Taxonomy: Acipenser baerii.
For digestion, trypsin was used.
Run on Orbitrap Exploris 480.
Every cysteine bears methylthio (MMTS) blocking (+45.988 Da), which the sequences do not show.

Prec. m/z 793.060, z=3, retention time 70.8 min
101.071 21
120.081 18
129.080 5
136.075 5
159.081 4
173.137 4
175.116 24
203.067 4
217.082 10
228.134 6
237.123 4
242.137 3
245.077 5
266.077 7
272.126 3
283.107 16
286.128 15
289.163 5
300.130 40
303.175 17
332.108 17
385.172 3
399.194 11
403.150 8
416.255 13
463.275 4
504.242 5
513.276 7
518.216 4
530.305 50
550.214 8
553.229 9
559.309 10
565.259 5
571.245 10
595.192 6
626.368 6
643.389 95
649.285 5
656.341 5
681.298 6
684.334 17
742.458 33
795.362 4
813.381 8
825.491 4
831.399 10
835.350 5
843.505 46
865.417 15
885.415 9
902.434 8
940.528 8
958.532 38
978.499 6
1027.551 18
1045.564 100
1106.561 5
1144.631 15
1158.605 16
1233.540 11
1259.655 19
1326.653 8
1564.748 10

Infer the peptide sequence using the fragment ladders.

The precursor, m/z 793.060 with charge state 3+, has neutral mass 2376.158 Da.

Reading the y ions from the C-terminus, with water plus a proton (19.018) as the start:
y1 175.116: +156.098 = R
y2 303.175: +128.059 = Q
y3 416.255: +113.080 = L/I
y4 530.305: +114.050 = N
y5 643.389: +113.084 = L/I
y6 742.458: +99.069 = V
y7 843.505: +101.047 = T
y8 958.532: +115.027 = D
y9 1045.564: +87.032 = S
y10 1144.631: +99.067 = V
y11 1259.655: +115.024 = D
What remains between the final y ion and the whole peptide (MH+)? 1117.51 = residues not identified by this step

b-ion ladder, read starting at the N-terminus, from a single proton (1.007):
b? 300.130: +299.123 = residues not identified by this step
b? 399.194: +99.064 = V
b? 571.245: +172.051 = a gap that may be D + G (this step gives no order)
b? 684.334: +113.089 = L/I
b? 831.399: +147.065 = F
b? 902.434: +71.035 = A
b? 1233.540: +331.106 = residues not identified by this step

b 902.434 plus y 1259.655 differs from the neutral mass plus two protons by 216.08 = a gap that may be D + T, or E + S (this step gives no order)

These singly charged ions give only part of the sequence: <gap 299.123>V<gap 172.051>LFA<gap 216.08>DVSDTVLNLQR. L = Leu or Ile.

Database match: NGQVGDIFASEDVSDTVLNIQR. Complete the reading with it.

NGQ accounts for the 299.123 gap (calc. 299.123).
GD accounts for the 172.051 gap (calc. 172.048).
SE accounts for the 216.08 gap (calc. 216.075).
Peptide mass: 2376.156 Da (calculated).

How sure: 0.99
Interpreted peaks:
| m/z | ion |
|---|---|
| 175.116 | y1 |
| 303.175 | y2 |
| 416.255 | y3 |
| 530.305 | y4 |
| 643.389 | y5 |
| 742.458 | y6 |
| 843.505 | y7 |
| 958.532 | y8 |
| 1045.564 | y9 |
| 1144.631 | y10 |
| 1259.655 | y11 |
| 300.130 | b3 |
| 399.194 | b4 |
| 571.245 | b6 |
| 684.334 | b7 |
| 831.399 | b8 |
| 902.434 | b9 |
| 1233.540 | b12 |
| 513.276 | y4-NH3 |
| 626.368 | y5-NH3 |
| 825.491 | y7-H2O |
| 940.528 | y8-H2O |
| 1027.551 | y9-H2O |
| 283.107 | b3-NH3 |
| 553.229 | b6-H2O |
| 813.381 | b8-H2O |
| 885.415 | b9-NH3 |
| 656.341 | a7 |
| 203.067 | int. SD |
| 217.082 | int. SE |
| 228.134 | int. QV |
| 245.077 | int. ED |
| 272.126 | int. VGD |
| 332.108 | int. SED |
| 101.071 | imm. Q |
| 120.081 | imm. F |